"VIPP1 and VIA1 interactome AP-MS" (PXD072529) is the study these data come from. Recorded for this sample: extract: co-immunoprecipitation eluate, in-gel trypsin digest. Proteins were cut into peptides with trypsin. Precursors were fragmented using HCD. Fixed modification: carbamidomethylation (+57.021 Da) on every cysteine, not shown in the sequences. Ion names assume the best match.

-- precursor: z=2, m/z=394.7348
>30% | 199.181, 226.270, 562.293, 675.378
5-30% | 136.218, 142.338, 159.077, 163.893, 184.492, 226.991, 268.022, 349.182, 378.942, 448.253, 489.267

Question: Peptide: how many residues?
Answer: Length: 7 residues.

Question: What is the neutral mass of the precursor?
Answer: That works out to 787.455 Da: (m/z − 1.00728) × 2.

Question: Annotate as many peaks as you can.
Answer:
199.181  a2
349.182  y3
448.253  y4
562.293  y5
675.378  y6

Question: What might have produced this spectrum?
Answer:
1. IINVSSR | high, 99%

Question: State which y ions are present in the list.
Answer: y3, y4, y5 and y6.

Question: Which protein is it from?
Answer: Uncharacterized protein (CHLRE_17g731350v5, A0A2K3CQZ5, Chlamydomonas reinhardtii), residues 188 to 194.

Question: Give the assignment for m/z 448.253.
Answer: The signal at m/z 448.253 is annotated y4: the last 4 residues (VSSR), charge 1+.